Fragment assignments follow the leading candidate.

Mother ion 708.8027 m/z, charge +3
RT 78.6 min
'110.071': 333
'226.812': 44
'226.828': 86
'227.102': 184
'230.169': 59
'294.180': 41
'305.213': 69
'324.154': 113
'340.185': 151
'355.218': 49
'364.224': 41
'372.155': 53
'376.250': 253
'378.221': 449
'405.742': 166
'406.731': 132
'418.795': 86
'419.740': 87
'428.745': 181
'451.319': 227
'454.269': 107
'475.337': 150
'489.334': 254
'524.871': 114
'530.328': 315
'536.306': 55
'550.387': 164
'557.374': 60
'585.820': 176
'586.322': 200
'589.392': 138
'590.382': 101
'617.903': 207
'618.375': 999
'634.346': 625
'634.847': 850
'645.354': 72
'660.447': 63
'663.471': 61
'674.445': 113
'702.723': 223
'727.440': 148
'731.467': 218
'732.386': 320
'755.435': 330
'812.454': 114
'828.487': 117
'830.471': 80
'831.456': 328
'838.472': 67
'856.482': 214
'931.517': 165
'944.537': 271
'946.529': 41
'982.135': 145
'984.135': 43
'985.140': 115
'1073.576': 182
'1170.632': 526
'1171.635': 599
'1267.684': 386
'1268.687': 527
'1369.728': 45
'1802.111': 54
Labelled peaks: 305.213 cleaved tag | 418.795 b2^2 | 451.319 y1 | 475.337 b3^2 | 524.871 b4^2 | 550.387 y2 | 589.392 b5^2 | 617.903 b6^2 | 663.471 y3 | 674.445 b7^2 | 731.467 b8^2
Best candidate: [+304.2071]-K[+304.2071]VIVEGINLVK[+304.2071]
Estimated probability: 90%
Molecular formula: C80[13C]21H177N17[15N]6O24
Monoisotopic mass: 2123.3863 Da
Error: -0.0 ppm
Bonds covered: 9 of 10
Observed mass: 2123.386 Da
Specificity: one end was not made by the enzyme

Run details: The digesting enzyme was trypsin. MS instrument: Orbitrap Fusion Lumos.